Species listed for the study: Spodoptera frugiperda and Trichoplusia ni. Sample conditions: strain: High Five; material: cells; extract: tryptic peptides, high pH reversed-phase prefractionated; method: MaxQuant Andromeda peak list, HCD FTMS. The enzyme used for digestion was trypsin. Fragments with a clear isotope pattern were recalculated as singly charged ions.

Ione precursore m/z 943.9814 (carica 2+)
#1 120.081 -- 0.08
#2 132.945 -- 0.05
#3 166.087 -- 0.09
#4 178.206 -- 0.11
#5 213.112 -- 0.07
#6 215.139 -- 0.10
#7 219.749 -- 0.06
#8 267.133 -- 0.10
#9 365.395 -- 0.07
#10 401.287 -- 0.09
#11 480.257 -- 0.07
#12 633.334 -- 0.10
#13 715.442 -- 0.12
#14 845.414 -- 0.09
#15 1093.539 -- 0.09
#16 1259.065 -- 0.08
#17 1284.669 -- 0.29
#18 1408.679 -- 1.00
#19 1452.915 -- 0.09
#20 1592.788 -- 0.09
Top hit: DTFLRPDFTSLDVLTF - 0.90
Mods: none
Cleavages seen: 6 of 15
Species: Trichoplusia ni
Neutral mass: 1885.948 Da
Specificity: one end was not made by the enzyme
Labelled peaks:
| m/z | ion |
|---|---|
| 1408.679 | b12 |
| 633.334 | b5 |
| 267.133 | y2 |
| 215.139 | int LT |
| 845.414 | b7 |
| 1093.539 | b9 |
| 166.087 | y1 |
| 120.081 | F immonium |